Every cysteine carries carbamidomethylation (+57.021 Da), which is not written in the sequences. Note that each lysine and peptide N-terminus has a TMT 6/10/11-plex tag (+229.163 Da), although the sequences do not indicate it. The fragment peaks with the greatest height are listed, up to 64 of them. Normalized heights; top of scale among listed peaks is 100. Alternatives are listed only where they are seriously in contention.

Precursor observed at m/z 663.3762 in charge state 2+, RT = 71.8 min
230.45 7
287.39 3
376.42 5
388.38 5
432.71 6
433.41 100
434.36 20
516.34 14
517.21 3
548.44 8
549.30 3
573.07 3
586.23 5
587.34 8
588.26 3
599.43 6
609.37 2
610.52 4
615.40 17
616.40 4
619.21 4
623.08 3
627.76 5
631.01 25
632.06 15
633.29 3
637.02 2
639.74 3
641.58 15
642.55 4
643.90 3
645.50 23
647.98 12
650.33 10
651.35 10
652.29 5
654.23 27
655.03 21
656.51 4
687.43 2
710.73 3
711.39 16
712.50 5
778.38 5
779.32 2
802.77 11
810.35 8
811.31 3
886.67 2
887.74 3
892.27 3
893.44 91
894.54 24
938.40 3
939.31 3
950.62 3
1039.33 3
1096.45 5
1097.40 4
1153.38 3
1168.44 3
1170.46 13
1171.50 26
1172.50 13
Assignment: GTQVYDGK [99%]
PTMs: only the fixed ones | Elemental formula: C53[13C]8H98N12[15N]2O18 | Theoretical neutral mass: 1324.7393 Da | Precursor error: -1.1 ppm | Explained intensity: 54% | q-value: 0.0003 | Protein: Receptor tyrosine-protein kinase erbB-3 (ERBB3, P21860) | Residues: 107-114 | Organism: Homo sapiens | Residues whose order the peaks leave open: G1-T2
Identified fragments:
376.42 → y1
388.38 → b2
433.41 → y2
434.36 → y2 13C
516.34 → b3
517.21 → b3 13C
548.44 → y3
549.30 → y3 13C
615.40 → b4
616.40 → b4 13C
654.23 → precursor-H2O 2+
711.39 → y4
712.50 → y4 13C
778.38 → b5
779.32 → b5 13C
810.35 → y5
811.31 → y5 13C
893.44 → b6
894.54 → b6 13C
950.62 → b7

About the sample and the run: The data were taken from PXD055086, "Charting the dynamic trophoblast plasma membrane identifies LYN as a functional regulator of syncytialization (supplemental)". Organism of origin: Homo sapiens. Proximity-labelled cells lysed, methanol-precipitated, reduced/alkylated, biotinylated proteins enriched on streptavidin agarose, on-bead trypsin digestion, TMT10plex labelling, pooled, desalted; LC-MS/MS on Orbitrap Fusion Lumos. Sample conditions: extract: streptavidin enrichment of proximity-biotinylated plasma membrane proteins. Digested with trypsin. Mass spectrometer: Orbitrap Fusion Lumos. Fragmentation method: CID. The fragment scans are low resolution (about ±0.5 m/z).